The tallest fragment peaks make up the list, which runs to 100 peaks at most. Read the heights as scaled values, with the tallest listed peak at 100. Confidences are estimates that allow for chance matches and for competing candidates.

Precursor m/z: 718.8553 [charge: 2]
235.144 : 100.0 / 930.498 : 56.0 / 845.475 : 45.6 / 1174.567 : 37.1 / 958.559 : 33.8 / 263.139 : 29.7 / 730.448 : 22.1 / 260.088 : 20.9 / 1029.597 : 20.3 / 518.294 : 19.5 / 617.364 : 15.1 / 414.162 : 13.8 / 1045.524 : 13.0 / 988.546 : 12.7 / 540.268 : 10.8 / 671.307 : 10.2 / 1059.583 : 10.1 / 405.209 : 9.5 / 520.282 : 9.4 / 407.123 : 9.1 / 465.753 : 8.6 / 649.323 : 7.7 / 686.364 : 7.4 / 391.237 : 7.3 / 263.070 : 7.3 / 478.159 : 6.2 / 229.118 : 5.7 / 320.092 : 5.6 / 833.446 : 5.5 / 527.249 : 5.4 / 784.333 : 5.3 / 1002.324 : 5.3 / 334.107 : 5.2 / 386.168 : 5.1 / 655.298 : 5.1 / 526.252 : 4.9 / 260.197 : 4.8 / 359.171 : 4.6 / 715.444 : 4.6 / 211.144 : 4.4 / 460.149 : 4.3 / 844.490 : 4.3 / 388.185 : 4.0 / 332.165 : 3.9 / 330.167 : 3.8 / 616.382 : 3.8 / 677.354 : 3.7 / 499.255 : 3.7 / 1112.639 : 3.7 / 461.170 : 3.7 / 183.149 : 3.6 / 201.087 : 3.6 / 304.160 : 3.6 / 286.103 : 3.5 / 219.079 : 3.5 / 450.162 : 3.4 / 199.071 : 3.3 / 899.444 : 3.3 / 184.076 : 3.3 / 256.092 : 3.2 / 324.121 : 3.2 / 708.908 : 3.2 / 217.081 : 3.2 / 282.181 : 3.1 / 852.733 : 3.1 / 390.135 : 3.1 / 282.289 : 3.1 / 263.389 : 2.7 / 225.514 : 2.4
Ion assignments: [(260.197, "y2 +LK"), (391.237, "y3 +M"), (520.282, "y4 +E"), (649.323, "y5 +E"), (833.446, "y7 +LA"), (930.498, "y8 +P"), (465.753, "y8++"), (1045.524, "y9 +D"), (1174.567, "y10 +E"), (263.139, "b2 +YV"), (235.144, "a2"), (282.181, "internal PLA"), (390.135, "internal EEM"), (461.170, "internal AEEM"), (540.268, "internal PLAEE"), (671.307, "internal PLAEEM")]
Peptide candidates:
#1 YVEDPLAEEMLK (95%)
Molecular formula: C64H101N13O22S
Error: +3.9 ppm
Backbone bonds with an ion: 8 of 11
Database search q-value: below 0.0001
Protein: ATP-dependent Clp protease, ATP-binding subunit ClpC (clpC, Q8KFX9)
Protein's organism: Chlorobaculum tepidum
Precursor neutral mass: 1435.696 Da
Residues whose order the peaks leave open: Y1-V2, L6-A7, L11-K12
Probably co-isolated: SGDM[Oxidation]ALDLVLTER, 2+, precursor 718.36. Ions: b3 260.088, y2 304.160, y3 405.209, b4 407.123, b5 478.159, y4 518.294, y5 617.364, y6 730.448, y7 845.475, y8 958.559, y9 1029.597

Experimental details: This one is from Chlorobaculum tepidum TLS. Experimental condition: material: whole cell lysate; time: 20 hours post incubation. Proteins were cut into peptides with trypsin. The data were collected using HCD fragmentation.